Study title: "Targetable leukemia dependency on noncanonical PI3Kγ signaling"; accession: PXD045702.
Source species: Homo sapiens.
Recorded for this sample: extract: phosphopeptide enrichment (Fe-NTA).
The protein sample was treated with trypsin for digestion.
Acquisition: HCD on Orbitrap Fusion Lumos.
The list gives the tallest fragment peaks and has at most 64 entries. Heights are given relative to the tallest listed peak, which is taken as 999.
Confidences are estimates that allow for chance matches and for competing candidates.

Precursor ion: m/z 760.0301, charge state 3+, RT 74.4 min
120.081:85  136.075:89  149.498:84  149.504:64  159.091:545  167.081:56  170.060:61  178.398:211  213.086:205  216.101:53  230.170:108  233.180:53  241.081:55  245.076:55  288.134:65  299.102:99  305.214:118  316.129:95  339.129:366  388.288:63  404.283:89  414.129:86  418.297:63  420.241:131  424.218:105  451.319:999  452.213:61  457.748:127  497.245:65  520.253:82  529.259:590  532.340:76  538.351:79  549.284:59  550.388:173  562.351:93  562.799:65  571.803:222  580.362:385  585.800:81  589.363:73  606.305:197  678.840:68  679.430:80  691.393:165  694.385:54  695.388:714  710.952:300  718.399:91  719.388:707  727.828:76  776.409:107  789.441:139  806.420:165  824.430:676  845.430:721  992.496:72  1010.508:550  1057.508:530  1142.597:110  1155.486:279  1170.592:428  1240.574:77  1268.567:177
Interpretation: [TMTpro]-DEGIGS[Phospho]PDIWEDEK[TMTpro], probability 0.99
Explained intensity: 66%
Protein match: Transcription factor AP-4 (TFAP4, Q01664)
Taxon: Homo sapiens
Neutral mass: 2277.068 Da
Marked peaks:
ion	m/z
y1	451.319
b6-H3PO4	845.430
y3	695.388
b4	719.388
y4	824.430
y5	1010.508
imm W	159.091
b8-H3PO4	1057.508
b9-H3PO4	1170.592
y2	580.362
b8	1155.486
int(PD)	213.086
b3	606.305
b9	1268.567
y4-H2O	806.420
a4	691.393
b1	420.241
cleaved tag	305.214
b5	776.409
int(WE)	316.129
y2-H2O	562.351
a9	1240.574
y5-H2O	992.496
int(WE-CO)	288.134
y5-NH3++	497.245
b2	549.284
int(ED)	245.076